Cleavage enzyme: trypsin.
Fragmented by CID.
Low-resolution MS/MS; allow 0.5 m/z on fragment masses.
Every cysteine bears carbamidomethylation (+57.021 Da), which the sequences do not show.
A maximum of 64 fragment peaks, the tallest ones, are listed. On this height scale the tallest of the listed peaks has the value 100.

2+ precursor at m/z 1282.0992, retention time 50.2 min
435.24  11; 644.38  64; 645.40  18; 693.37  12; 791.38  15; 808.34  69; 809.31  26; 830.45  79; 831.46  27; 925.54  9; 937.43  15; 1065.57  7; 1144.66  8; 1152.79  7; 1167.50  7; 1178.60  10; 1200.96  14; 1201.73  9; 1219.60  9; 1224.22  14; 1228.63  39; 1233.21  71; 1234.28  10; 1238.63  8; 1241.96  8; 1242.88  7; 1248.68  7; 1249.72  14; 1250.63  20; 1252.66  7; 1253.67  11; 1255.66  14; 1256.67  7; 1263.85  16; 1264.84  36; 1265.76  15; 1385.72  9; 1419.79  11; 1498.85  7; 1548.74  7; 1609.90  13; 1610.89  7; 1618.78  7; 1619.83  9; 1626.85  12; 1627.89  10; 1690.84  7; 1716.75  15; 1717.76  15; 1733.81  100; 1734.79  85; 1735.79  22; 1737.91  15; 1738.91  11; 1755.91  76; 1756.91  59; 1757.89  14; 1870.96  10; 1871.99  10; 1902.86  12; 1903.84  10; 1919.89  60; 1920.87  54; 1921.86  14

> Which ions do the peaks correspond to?
y5 = 644.38, y7 +AD = 830.45, y10 +QAD = 1144.66, y12 +LQ = 1385.72, y13 +L = 1498.85, y14 +Q = 1626.85, y15 +E = 1755.91, y16 +D = 1870.96, b3 +RYD = 435.24, b6 +EED = 808.34, b7 +E = 937.43, b9 +QL = 1178.60, b11 +LQ = 1419.79, b13 +QA = 1618.78, b14 +D = 1733.81, b16 +AD = 1919.89, y11-NH3 = 1255.66, y14-NH3 = 1609.90, y15-H2O = 1737.91, b6-NH3 = 791.38, b14-NH3 = 1716.75, b16-NH3 = 1902.86, b5 or y12 2+ = 693.37, y5 isotope = 645.40, b6 isotope = 809.31, y7 isotope = 831.46, y11-NH3 isotope = 1256.67, y14-NH3 isotope = 1610.89, y14 isotope = 1627.89, b14-NH3 isotope = 1717.76, b14 isotope = 1734.79, y15 isotope = 1756.91, y16 isotope = 1871.99, b16-NH3 isotope = 1903.84, b16 isotope = 1920.87

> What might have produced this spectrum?
RYDEEDEQLLQQADADVLQER
Reliability: 0.99

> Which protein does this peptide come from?
Eukaryotic translation initiation factor 3 subunit B (CHLRE_03g190100v5, A8IRV6), residues 639 to 659.

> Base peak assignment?
The ion b14 accounts for m/z 1733.81: the first 14 residues (RYDEEDEQLLQQAD), charge 1+.